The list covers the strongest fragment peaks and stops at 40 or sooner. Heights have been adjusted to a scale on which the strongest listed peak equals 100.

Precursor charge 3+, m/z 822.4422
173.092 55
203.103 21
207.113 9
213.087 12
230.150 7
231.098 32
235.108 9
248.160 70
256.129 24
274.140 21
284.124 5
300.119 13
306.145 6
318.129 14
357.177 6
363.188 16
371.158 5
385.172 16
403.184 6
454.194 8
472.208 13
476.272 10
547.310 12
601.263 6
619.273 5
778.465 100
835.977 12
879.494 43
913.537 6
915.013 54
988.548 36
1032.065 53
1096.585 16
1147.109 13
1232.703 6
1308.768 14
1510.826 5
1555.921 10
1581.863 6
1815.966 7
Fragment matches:
248.16: y2 +TK
363.19: y3 +D
476.27: y4 +L
547.31: y5 +A
913.54: y9
1232.70: y11 +YR
1555.92: y14 +PIL
778.47: y14++
835.98: y15++ +D
879.49: y16++ +S
915.01: y17++ +A
988.55: y18++ +F
1032.07: y19++ +S
1096.59: y20++ +E
1147.11: y21++ +T
173.09: b2 +TA
274.14: b3 +T
403.18: b4 +E
230.15: y2-H2O
256.13: b3-H2O
385.17: b4-H2O
472.21: b5-H2O
619.27: b6-H2O
203.10: int. TE-CO
207.11: int. SF-CO
213.09: int. DP
231.10: int. TE
235.11: int. SF
300.12: int. SDP
306.15: int. SFA
318.13: int. TES
371.16: int. ASDP
Peptide: TATESFASDPILYRPVAVALDTK
Conf.: very strong, 99%
Molecular formula: C111H177N27O36 | Monoisotopic mass: 2464.2850 Da | Precursor error: +8.0 ppm | Matched intensity: 93% | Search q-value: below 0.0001 | Source protein: Pyruvate kinase PKM (PKM, P14618) | Location: 93-115 | Protein's organism: Homo sapiens | Residues the ladder does not order: T1-A2, P10-L12, Y13-R14, P15-V18, T22-K23

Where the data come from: The sample was taken from Homo sapiens. The sample was digested using trypsin. For these measurements the instrument was Q Exactive Plus and fragmentation was done by HCD.